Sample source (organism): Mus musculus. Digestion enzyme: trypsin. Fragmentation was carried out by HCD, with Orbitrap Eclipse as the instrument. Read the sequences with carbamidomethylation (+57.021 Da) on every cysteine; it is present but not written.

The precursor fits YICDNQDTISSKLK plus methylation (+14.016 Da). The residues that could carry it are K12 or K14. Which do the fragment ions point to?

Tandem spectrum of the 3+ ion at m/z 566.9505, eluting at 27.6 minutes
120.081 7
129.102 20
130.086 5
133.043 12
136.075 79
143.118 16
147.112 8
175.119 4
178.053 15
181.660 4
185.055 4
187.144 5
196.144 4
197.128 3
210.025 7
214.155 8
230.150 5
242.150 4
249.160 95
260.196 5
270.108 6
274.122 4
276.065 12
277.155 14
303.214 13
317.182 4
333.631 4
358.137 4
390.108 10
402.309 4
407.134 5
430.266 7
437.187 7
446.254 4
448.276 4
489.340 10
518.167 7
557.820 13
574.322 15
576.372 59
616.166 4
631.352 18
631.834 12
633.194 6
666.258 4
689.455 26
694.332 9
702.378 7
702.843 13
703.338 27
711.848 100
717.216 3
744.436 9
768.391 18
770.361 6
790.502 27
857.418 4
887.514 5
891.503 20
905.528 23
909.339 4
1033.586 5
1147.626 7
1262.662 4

Site = K12; peptide = YICDNQDTISSK(+14.02)LK. The assignment to K12 agrees with y1 at 147.112 and y2 at 260.196, while the assignment to K14 does not.

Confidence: 0.90
Fragment ions:
- y12++, 711.848
- a2, 249.160
- imm Y, 136.075
- y5, 576.372
- y12-NH3++, 703.338
- y7, 790.502
- y6, 689.455
- y8, 905.528
- y1-H2O, 129.102
- y13++, 768.391
- y10++, 574.322
- b2, 277.155
- y12-H2O++, 702.843
- y11++, 631.834
- CD internal, 276.065
- imm C(cam), 133.043
- y4, 489.340
- CDN internal, 390.108
- y1, 147.112
- ISSK(+14.02) internal, 430.266
- b3, 437.187
- CDNQ internal, 518.167
- y10, 1147.626
- y9, 1033.586
- y1-NH3, 130.086
- y2, 260.196
- SK(+14.02) internal, 230.150
- y8-H2O, 887.514
- y11, 1262.662
- b7, 909.339
- b5, 666.258
- y3, 402.309
- SSK(+14.02) internal, 317.182
- DNQ internal, 358.137
- IC internal, 274.122